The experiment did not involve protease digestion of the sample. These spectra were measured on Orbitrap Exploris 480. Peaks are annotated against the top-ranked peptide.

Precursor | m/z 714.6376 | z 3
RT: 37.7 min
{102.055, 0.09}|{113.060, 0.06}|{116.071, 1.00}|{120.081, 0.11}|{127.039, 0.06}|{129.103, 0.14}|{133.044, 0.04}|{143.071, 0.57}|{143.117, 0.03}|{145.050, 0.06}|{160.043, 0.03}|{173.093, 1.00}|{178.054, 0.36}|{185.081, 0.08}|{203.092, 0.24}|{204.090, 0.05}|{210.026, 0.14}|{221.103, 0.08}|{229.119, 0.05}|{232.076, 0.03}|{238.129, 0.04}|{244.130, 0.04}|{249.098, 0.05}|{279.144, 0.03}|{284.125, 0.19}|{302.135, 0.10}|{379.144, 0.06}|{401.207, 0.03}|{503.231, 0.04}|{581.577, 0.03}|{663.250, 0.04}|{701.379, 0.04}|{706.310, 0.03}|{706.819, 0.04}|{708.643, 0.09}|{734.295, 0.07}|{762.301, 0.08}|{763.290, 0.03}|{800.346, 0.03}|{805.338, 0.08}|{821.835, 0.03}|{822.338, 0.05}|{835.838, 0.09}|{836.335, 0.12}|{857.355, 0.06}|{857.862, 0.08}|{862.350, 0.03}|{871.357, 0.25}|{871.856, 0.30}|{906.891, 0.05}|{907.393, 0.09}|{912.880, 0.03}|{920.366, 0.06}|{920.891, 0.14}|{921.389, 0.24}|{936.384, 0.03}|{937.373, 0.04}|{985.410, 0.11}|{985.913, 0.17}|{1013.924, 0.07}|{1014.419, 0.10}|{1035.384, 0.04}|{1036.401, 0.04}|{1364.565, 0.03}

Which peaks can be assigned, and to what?
116.07 [y1], 173.09 [y2], 302.14 [y3], 401.21 [y4], 503.23 [b4], 734.30 [b6], 805.34 [b7], 920.37 [b8], 1035.38 [b9], 762.30 [b13++], 835.84 [b14++], 871.36 [b15++], 920.89 [b16++], 985.41 [b17++], 1013.92 [b18++], 284.13 [y3-H2O], 862.35 [b15-H2O++], 708.64 [precursor-H2O+++], 229.12 [int(VE)], 232.08 [int(C[Carbamidomethyl]A)], 244.13 [int(DK)], 379.14 [int(AC[Carbamidomethyl]F)], 102.06 [immonium E], 120.08 [immonium F], 133.04 [immonium C(cam)], 836.34 [b14++ iso1], 871.86 [b15++ iso1], 921.39 [b16++ iso1], 985.91 [b17++ iso1], 1014.42 [b18++ iso1]

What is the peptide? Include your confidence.
VDKC[Carbamidomethyl]C[Carbamidomethyl]AADDKEAC[Carbamidomethyl]FAVEGP
How sure: near certain

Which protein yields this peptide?
Albumin (ALB, P02769, Bos taurus), residues 578 to 596.

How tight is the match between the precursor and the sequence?
Calc. m/z 714.6361, error +2.1 ppm.